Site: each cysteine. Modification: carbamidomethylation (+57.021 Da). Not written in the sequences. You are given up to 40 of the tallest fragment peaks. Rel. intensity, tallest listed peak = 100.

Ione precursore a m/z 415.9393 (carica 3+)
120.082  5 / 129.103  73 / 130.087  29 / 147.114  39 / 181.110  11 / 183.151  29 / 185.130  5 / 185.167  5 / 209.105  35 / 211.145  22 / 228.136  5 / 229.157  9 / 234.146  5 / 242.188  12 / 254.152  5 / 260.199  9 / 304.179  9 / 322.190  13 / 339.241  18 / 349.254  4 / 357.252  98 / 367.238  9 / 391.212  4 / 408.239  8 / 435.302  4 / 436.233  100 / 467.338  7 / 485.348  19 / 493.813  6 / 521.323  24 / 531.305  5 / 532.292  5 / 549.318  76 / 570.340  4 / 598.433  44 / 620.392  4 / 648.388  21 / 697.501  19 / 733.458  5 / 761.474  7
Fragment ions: 147.114 y(1); 260.199 y(2); 357.252 y(3); 485.348 y(4); 598.433 y(5); 697.501 y(6); 349.254 y(6) 2+; 209.105 b(2); 322.190 b(3); 436.233 b(4); 549.318 b(5); 648.388 b(6); 761.474 b(7); 493.813 b(9) 2+; 129.103 y(1)-H2O; 130.087 y(1)-NH3; 242.188 y(2)-H2O; 339.241 y(3)-H2O; 467.338 y(4)-H2O; 304.179 b(3)-H2O; 531.305 b(5)-H2O; 532.292 b(5)-NH3; 181.110 a(2); 408.239 a(4); 521.323 a(5); 620.392 a(6); 183.151 internal-PI-CO; 185.130 internal-AL; 211.145 internal-PI; 228.136 internal-LN
Possible sequences:
1. HALNLVLKPIK (confidence 99%)
Calculated mass: 1244.7969 Da | Mass error: -0.6 ppm | Matched intensity: 93% | Cleavages seen: 9 of 10 | Protein's organism: Trichoplusia ni | Measured neutral mass: 1244.796 Da | Residues the ladder does not order: H1-A2

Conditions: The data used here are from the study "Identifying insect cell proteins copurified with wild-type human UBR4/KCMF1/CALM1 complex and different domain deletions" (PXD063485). Sample species: Trichoplusia ni. Conditions of this sample: strain: High Five cells; material: purified recombinant human UBR4/KCMF1/CALM1 complex with copurified insect proteins; extract: HisTrap affinity and size-exclusion purification. The proteins were cleaved with trypsin. Run on Orbitrap Exploris 480, fragmented with HCD.